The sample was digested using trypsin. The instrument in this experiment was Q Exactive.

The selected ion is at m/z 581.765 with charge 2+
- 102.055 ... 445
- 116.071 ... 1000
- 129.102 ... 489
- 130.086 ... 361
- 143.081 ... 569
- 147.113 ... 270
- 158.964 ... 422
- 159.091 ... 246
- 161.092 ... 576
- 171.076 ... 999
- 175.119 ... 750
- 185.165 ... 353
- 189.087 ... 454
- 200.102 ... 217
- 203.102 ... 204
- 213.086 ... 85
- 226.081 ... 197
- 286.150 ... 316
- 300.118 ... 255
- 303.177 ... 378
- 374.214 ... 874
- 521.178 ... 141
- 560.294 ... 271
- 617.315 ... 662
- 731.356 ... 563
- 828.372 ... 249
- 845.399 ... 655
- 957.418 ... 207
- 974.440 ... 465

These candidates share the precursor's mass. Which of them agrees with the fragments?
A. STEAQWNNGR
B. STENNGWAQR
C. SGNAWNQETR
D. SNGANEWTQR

STENNGWAQR, choice B. Matching b and y ions: 4 for A, 9 for B, 1 for C and 2 for D.

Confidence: 99%
Fragment assignments:
- 102.055: Imm-E
- 159.091: Imm-W
- 161.092: a2
- 171.076: b2-18
- 175.119: y1
- 189.087: b2
- 200.102: int(AQ)
- 286.150: y2-17
- 300.118: b3-18
- 303.177: y2
- 374.214: y3
- 560.294: y4
- 617.315: y5
- 731.356: y6
- 828.372: y7-17
- 845.399: y7
- 957.418: y8-17
- 974.440: y8